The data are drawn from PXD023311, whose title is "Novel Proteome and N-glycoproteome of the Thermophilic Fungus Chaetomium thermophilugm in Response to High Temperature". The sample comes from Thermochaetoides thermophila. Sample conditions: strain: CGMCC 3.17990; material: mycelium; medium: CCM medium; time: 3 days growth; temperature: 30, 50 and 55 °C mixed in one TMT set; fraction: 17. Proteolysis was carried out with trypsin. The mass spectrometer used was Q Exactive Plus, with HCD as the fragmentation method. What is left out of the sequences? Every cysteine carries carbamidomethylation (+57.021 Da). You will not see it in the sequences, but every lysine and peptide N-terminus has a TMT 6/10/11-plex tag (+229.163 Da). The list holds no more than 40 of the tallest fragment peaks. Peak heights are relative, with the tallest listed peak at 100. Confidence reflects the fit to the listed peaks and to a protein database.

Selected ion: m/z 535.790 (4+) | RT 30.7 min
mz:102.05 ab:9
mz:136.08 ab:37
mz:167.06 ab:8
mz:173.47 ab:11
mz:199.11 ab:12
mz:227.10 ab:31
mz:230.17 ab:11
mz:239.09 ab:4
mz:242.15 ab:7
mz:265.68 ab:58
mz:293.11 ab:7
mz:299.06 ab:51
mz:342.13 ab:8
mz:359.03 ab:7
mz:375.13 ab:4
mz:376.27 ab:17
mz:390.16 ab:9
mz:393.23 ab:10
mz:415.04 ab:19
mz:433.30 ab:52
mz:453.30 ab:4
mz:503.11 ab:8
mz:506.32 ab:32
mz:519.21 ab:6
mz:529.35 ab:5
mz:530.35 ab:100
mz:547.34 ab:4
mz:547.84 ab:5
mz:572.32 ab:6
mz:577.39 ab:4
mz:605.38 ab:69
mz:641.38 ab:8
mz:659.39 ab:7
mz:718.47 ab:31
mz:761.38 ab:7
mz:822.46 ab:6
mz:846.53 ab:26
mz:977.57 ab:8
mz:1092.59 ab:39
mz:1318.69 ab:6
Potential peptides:
* YLVLQMDPEYEPGK | almost certain, 99%
Theoretical neutral mass: 2139.1328 Da
Share of listed intensity explained: 81%
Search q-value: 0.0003
Protein match: Putative bifunctional purine biosynthesis protein (CTHT_0057880, G0SCN7)
Residues: 361-374
Organism: Chaetomium thermophilum
Peak assignments:
mz:102.05 ab:9 = imm(E)
mz:136.08 ab:37 = imm(Y)
mz:167.06 ab:8 = none
mz:173.47 ab:11 = none
mz:199.11 ab:12 = internal PE-CO
mz:227.10 ab:31 = internal PE
mz:230.17 ab:11 = tag ion
mz:239.09 ab:4 = none
mz:242.15 ab:7 = internal LQ
mz:265.68 ab:58 = y3 2+
mz:293.11 ab:7 = internal EY
mz:299.06 ab:51 = none
mz:342.13 ab:8 = internal DPE
mz:359.03 ab:7 = none
mz:375.13 ab:4 = internal QMD
mz:376.27 ab:17 = y1
mz:390.16 ab:9 = internal PEY
mz:393.23 ab:10 = b1
mz:415.04 ab:19 = none
mz:433.30 ab:52 = y2
mz:453.30 ab:4 = none
mz:503.11 ab:8 = none
mz:506.32 ab:32 = b2
mz:519.21 ab:6 = internal PEYE
mz:529.35 ab:5 = none
mz:530.35 ab:100 = y3
mz:547.34 ab:4 = none
mz:547.84 ab:5 = none
mz:572.32 ab:6 = none
mz:577.39 ab:4 = a3
mz:605.38 ab:69 = b3
mz:641.38 ab:8 = y4-H2O
mz:659.39 ab:7 = y4
mz:718.47 ab:31 = b4
mz:761.38 ab:7 = none
mz:822.46 ab:6 = y5
mz:846.53 ab:26 = b5
mz:977.57 ab:8 = b6
mz:1092.59 ab:39 = b7
mz:1318.69 ab:6 = b9